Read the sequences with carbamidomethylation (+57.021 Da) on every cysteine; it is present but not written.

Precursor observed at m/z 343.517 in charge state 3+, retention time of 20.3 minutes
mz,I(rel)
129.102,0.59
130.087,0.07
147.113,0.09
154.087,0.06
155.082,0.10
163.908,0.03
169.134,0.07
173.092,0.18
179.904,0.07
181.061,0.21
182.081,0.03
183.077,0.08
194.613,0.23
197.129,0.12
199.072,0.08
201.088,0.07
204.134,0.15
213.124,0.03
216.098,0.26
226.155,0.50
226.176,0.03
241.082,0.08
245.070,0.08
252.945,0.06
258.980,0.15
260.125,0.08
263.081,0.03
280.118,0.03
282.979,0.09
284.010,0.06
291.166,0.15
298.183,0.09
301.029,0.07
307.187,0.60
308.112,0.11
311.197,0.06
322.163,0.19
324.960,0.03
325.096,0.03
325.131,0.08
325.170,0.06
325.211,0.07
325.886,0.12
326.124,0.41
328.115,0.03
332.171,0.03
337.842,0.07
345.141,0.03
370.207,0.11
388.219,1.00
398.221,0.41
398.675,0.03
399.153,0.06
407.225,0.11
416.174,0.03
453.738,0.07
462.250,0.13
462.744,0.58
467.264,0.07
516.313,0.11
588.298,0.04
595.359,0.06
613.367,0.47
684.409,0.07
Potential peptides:
* SQEAPKPSGK | 0.99
Mods: none
Protein: Forkhead box protein R2 (FOXR2, Q6PJQ5)
Stretches of unproven order: S1-Q2
Fragment matches:
m/z 129.102: y1-H2O
m/z 130.087: y1-NH3
m/z 147.113: y1
m/z 173.092: int(EA-CO)
m/z 183.077: int(EA-H2O)
m/z 194.613: y4++
m/z 199.072: b2-NH3
m/z 201.088: int(EA)
m/z 204.134: y2
m/z 216.098: b2
m/z 226.155: int(PK)
m/z 291.166: y3
m/z 298.183: y6-H2O++
m/z 307.187: y6++
m/z 328.115: b3-NH3
m/z 337.842: precursor-NH3+++
m/z 345.141: b3
m/z 370.207: y4-H2O
m/z 388.219: y4
m/z 398.221: y8-H2O++
m/z 399.153: b4-NH3
m/z 407.225: y8++
m/z 416.174: b4
m/z 462.250: y9-H2O++
m/z 462.744: y9-NH3++
m/z 467.264: int(PKPSG)
m/z 516.313: y5
m/z 595.359: y6-H2O
m/z 613.367: y6
m/z 684.409: y7

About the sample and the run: The sample is from Homo sapiens. Fragmentation | HCD.